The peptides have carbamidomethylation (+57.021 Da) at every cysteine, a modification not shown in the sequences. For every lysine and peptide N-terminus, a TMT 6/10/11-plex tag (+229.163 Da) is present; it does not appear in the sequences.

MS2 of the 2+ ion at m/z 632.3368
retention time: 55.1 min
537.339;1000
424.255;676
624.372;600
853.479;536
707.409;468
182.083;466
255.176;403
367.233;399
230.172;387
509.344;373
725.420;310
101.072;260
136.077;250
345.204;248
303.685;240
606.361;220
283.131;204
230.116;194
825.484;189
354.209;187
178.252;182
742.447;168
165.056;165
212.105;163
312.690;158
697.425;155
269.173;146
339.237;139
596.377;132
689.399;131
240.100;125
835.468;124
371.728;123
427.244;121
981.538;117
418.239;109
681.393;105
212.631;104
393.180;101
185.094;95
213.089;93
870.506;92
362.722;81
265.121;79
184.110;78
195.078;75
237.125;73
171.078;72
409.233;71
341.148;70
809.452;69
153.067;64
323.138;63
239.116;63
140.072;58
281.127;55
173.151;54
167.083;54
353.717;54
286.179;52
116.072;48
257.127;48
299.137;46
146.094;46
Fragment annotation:
101.072: imm(Q)
136.077: imm(Y)
182.083: y1
212.105: internal TQ-H2O
230.116: internal TQ
230.172: intact tag
257.127: internal QQ
265.121: y2-H2O
283.131: y2
303.685: b4-H2O++
312.690: b4++
339.237: a1
354.209: b5-H2O++
367.233: b1
393.180: y3-H2O
418.239: b6-H2O++
424.255: b2
427.244: b6++
509.344: a3
537.339: b3
596.377: a4
606.361: b4-H2O
624.372: b4
697.425: a5
707.409: b5-H2O
725.420: b5
825.484: a6
835.468: b6-H2O
853.479: b6
981.538: b7
Best hit: HGLSTQQTY
Conf.: firm
Not ruled out: n/a
Modifications: only the fixed ones | Elemental formula: C52[13C]4H87N14[15N]O18 | Calculated monoisotopic mass: 1262.6458 Da | Bonds covered: 8 of 8 | Protein match: Aldo/keto reductase (Dhaf_2587, B8FVA5) | Residues: 317-325 | Order not fixed by the main ion series: none

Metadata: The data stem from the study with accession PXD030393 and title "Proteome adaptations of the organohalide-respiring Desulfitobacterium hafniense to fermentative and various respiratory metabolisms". The sample originates from Desulfitobacterium hafniense DCB-2. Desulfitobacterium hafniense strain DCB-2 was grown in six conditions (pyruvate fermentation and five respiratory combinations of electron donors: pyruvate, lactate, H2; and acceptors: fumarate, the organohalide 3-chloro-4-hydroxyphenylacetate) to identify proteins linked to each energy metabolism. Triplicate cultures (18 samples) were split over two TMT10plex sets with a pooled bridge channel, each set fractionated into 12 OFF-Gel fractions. Experimental condition: strain: DCB-2; material: cells; extract: OFF-Gel peptide fraction; fraction: 09. The proteins had been digested by trypsin. Mass spectrometer Orbitrap Fusion Lumos, fragmentation HCD.